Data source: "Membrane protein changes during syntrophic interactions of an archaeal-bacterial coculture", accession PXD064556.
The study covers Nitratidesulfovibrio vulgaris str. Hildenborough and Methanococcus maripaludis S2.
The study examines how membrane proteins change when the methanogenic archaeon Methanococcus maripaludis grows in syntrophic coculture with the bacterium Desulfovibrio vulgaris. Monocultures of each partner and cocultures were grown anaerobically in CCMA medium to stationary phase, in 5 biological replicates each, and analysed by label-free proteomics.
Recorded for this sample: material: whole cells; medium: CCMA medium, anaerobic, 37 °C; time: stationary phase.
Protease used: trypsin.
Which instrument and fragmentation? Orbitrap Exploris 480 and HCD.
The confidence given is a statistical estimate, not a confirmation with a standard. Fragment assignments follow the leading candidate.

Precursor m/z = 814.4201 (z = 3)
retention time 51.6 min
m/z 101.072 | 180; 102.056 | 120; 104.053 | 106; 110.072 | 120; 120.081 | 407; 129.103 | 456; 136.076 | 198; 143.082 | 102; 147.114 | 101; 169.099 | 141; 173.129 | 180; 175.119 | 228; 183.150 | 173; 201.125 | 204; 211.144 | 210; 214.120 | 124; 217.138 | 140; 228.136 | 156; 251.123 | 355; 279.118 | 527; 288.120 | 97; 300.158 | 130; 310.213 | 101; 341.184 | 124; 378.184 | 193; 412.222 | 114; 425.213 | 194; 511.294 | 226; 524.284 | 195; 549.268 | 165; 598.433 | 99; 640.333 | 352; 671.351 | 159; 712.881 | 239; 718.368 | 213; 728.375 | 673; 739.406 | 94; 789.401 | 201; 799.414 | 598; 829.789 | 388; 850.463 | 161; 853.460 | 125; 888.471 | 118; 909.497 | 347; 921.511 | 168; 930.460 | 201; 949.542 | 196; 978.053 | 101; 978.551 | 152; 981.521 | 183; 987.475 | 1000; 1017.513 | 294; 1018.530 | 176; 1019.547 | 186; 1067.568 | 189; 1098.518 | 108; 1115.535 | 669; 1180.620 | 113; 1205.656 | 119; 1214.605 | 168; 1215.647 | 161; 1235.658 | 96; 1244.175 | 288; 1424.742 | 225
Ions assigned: 175.119 y1, 425.213 y3, 524.284 y4, 671.351 y5, 728.375 y6, 799.414 y7, 930.460 y8, 987.475 y9, 1115.535 y10, 1214.605 y11, 1424.742 y13, 712.881 y13^2, 279.118 b2, 378.184 b3, 718.368 b7, 789.401 b8, 888.471 b9, 1017.513 b10, 1098.518 y10-17, 549.268 y10-18^2, 251.123 a2, 183.150 PL-28 internal, 211.144 PL internal, 228.136 VQ internal, 300.158 AVE internal, 310.213 PLV internal, 341.184 VPSG internal, 412.222 PSGVA internal, 511.294 PSGVAV internal, 101.072 imm. Q, 102.056 imm. E, 104.053 imm. M, 120.081 imm. F, 136.076 imm. Y
Call: FMVPSGVAVEPLVQGMAGFVYSR
Confidence: 99%
Molecular formula: C112H173N27O30S2 | Theoretical neutral mass: 2440.2283 Da | Precursor error: +4.2 ppm | Cleavages seen: 16 of 22 | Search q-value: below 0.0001 | Source protein: dUTP diphosphatase (dut, Q729K2) | Residues: 50-72